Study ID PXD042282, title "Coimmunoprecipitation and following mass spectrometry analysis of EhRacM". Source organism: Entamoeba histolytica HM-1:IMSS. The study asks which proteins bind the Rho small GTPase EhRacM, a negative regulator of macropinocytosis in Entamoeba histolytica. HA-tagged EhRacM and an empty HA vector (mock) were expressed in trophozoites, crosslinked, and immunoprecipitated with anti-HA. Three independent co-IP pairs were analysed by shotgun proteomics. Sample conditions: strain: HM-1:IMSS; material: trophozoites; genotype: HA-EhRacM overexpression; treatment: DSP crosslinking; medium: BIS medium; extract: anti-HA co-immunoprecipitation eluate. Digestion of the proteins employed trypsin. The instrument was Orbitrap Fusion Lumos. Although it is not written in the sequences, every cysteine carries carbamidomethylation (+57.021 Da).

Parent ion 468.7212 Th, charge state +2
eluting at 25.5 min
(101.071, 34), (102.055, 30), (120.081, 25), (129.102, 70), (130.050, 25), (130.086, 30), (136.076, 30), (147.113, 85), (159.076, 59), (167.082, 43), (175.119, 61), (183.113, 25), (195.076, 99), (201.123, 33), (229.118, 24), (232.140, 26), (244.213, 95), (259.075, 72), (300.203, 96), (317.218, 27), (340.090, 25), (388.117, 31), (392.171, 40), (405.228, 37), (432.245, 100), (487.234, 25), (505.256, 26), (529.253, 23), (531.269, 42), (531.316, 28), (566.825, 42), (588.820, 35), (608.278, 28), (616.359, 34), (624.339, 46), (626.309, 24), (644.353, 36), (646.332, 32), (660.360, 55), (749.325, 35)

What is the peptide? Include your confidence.
EM[+15.9949]EVN[+0.9840]GIK
Confidence in the match: 99%
Next best: none close

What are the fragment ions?
432.245 -> y4+, 147.113 -> y1+, 259.075 -> b2-H2O+, 129.102 -> y1-H2O+, 660.360 -> y6+, 388.117 -> b3-H2O+, 130.086 -> y1-NH3+, 102.055 -> a1+, 531.316 -> y5+, 317.218 -> y3+